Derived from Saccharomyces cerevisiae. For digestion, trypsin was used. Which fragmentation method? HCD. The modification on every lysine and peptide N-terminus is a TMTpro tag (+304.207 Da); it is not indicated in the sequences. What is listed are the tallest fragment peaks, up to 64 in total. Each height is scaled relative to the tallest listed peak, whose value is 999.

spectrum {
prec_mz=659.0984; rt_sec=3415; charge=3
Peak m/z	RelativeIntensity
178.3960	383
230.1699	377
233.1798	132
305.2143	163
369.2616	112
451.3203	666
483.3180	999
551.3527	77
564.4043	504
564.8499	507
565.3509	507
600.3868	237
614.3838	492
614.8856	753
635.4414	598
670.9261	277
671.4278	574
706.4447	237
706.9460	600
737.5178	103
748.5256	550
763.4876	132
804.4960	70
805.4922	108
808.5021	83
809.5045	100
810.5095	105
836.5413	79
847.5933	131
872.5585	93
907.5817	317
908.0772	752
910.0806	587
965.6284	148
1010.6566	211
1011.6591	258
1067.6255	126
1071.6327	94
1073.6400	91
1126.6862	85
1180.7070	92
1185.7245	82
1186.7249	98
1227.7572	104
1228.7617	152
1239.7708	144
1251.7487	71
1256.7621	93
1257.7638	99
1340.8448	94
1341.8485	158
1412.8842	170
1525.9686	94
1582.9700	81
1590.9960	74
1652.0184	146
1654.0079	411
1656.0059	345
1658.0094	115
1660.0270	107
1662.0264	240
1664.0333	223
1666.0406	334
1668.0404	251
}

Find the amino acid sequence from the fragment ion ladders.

The precursor has m/z 659.0984 and charge 3+, which gives a neutral mass of 1974.273 Da.

From a start of water plus a proton (19.018), the y ions read from the C-terminal end:
y1 451.3203: +432.3025 = K(+304.21)
y2 564.4043: +113.0840 = L/I
y3 635.4414: +71.0371 = A
y4 748.5256: +113.0842 = L/I
y5 847.5933: +99.0677 = V
y6 1010.6566: +163.0633 = Y
From: last y ion; to: whole peptide (MH+); difference: 964.62 = residues not identified by this step

b series, N-terminal end first, starting from the mass of a proton (1.007):
b1 737.5178: +736.5105 = K(+304.21) with the terminal +304.21
b3 965.6284: +228.1106 = possibly D + L/I, or E + V, or M + P (order not shown)
b5 1227.7572: +262.1288 = possibly V + Y (order not shown)
b6 1340.8448: +113.0876 = L/I
MH+ - H2O - last b ion: 616.43 = residues not identified by this step

Putting the steps together: K{228.1106}YVLALK. This is not a full sequence. L stands for leucine or isoleucine, which have the same mass.

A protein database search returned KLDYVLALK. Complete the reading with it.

228.1106 = LD (calculated 228.111)
Calculated mass 1974.270 Da; observed 1974.273 Da.

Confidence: 0.99
Fragment assignments:
* 305.2143 = intact tag
* 369.2616 = b1^2+
* 451.3203 = y1
* 483.3180 = b3^2+
* 564.4043 = y2
* 564.8499 = b4^2+
* 565.3509 = b4^2+ isotope
* 614.3838 = b5^2+
* 635.4414 = y3
* 670.9261 = b6^2+
* 706.4447 = b7^2+
* 737.5178 = b1
* 748.5256 = y4
* 847.5933 = y5
* 965.6284 = b3
* 1010.6566 = y6
* 1011.6591 = y6 isotope
* 1227.7572 = b5
* 1228.7617 = b5 isotope
* 1340.8448 = b6